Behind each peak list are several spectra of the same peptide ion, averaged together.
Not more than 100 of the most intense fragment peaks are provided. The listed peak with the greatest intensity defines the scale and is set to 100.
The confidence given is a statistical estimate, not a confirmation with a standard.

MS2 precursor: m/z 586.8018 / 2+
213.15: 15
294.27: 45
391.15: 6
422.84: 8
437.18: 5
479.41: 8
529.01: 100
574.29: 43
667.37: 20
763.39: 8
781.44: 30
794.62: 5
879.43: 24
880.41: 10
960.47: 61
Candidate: VLST(+79.97)IGIDFK (about even); VLS(+79.97)TIGIDFK (less likely)
Identified fragments (top candidate): y2 294.27; y7++ 437.18; y8 960.47; b2 213.15; b8 879.43; y3-H2O 391.15; b8-H3PO4 781.44; b8 13C 880.41

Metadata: Organism: Plasmodium falciparum. Fragmentation | CID. The fragment scans are low resolution (about ±0.5 m/z).